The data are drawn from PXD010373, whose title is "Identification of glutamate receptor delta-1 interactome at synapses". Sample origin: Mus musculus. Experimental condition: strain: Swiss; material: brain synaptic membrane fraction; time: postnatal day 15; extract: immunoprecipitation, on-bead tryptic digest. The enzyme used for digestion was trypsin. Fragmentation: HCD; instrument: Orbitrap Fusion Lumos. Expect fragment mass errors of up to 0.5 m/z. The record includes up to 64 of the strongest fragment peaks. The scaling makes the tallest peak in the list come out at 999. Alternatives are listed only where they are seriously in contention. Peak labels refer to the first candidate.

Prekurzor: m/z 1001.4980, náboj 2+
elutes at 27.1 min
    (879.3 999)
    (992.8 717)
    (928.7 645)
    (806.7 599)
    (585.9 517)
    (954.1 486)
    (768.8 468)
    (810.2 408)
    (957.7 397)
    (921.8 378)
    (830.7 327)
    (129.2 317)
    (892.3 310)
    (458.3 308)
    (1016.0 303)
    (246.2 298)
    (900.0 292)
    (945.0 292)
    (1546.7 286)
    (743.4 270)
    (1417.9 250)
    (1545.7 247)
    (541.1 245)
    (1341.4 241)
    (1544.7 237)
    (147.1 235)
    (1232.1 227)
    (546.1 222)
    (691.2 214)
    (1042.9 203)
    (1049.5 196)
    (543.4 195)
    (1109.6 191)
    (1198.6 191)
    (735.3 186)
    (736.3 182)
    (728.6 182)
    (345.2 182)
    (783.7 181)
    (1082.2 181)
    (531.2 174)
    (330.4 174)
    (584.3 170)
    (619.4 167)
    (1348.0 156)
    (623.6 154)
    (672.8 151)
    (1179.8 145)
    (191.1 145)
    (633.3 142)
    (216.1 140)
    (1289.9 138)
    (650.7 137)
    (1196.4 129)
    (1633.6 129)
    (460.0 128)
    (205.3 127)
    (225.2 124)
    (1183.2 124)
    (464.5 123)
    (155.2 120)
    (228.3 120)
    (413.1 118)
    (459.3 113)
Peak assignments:
* 147.1 = y1 +K
* 246.2 = y2 +V
* 458.3 = y4 +PD
* 806.7 = y7 +GYK
* 921.8 = y8 +D
* 1049.5 = y9 +K
* 205.3 = b2 +GF
* 1196.4 = b10
* 1544.7 = b13 +GYK
* 879.3 = b15++ +PD
* 928.7 = b16++ +V
* 129.2 = y1-H2O
* 228.3 = y2-H2O
* 531.2 = b5-H2O
* 992.8 = precursor-H2O++
* 459.3 = y4 13C
* 1545.7 = b13 13C
First choice: GFTQDFKEKDGYKPDVK, probability 0.99
Precursor mass error: -1.5 ppm; Share of listed intensity explained: 36%; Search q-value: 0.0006; Protein match: U4/U6.U5 tri-snRNP-associated protein 1 (Sart1, Q9Z315); Species: Mus musculus